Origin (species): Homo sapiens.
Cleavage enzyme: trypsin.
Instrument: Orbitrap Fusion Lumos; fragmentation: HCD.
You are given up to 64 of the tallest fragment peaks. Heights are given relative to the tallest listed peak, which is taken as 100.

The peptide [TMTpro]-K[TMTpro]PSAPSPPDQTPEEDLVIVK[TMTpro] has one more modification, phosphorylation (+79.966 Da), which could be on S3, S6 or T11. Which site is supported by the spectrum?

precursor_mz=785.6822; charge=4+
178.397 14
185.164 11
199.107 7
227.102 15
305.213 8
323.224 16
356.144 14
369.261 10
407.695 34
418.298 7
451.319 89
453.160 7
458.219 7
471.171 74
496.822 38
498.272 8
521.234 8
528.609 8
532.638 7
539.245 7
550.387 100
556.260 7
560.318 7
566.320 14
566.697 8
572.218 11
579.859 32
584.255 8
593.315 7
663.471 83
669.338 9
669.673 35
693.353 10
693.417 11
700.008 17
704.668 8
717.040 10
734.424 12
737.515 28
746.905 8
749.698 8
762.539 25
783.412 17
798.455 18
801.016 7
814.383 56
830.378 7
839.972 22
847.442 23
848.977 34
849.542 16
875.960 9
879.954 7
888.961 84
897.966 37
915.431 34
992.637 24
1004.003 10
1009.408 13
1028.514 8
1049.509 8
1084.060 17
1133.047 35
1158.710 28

Modification site S6, peptide [TMTpro]-K[TMTpro]PSAPS[Phospho]PPDQTPEEDLVIVK[TMTpro]. On the basis of b4^2+ at 496.822 and b4 at 992.637, the site that fits is S6, not S3. b9^2+ at 783.412 and b10^2+ at 847.442 can be explained by S6 but not by T11.

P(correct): 99%
Labelled peaks: TP internal (199.107), PE internal (227.102), cleaved tag (305.213), PEE internal (356.144), b1^2+ (369.261), y1 (451.319), PEED internal (471.171), b4^2+ (496.822), PPDQT internal (539.245), y2 (550.387), b6-H3PO4^2+ (579.859), PEEDL internal (584.255), y3 (663.471), b9-H3PO4^2+ (734.424), b1 (737.515), y4 (762.539), b9^2+ (783.412), b10-H3PO4^2+ (798.455), b10^2+ (847.442), b11-H3PO4^2+ (848.977), b11-H2O^2+ (888.961), b11^2+ (897.966), b4 (992.637), b15-H3PO4^2+ (1084.060), b15^2+ (1133.047), b6-H3PO4 (1158.710)